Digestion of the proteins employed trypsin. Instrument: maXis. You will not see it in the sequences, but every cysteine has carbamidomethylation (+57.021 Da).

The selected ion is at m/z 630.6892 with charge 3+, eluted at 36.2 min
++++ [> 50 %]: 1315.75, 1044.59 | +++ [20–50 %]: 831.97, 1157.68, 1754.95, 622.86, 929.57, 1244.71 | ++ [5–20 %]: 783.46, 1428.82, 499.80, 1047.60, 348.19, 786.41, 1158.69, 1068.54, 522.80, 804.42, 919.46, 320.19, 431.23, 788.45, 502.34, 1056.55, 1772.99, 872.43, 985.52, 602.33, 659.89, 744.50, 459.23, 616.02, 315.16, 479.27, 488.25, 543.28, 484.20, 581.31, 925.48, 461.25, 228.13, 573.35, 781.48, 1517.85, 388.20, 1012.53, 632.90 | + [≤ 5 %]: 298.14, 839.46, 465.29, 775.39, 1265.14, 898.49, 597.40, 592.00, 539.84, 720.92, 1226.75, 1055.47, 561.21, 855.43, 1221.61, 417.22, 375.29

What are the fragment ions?
b2 = 228.13; b3-NH3 = 298.14; b3 = 315.16; internal SFL = 348.19; y8(2+) = 465.29; y9(2+) = 522.80; y5-H2O = 597.40; y11(2+) = 622.86; y14(2+) = 788.45; y15(2+) = 831.97; y8 = 929.57; y9 = 1044.59; y10 = 1157.68; y11 = 1244.71; y12 = 1315.75; y13 = 1428.82; y16-H2O = 1772.99

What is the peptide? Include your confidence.
VQSFLASLDGEKLELLK
ID confidence: 0.99

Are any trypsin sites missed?
The sequence shows 1: after K12.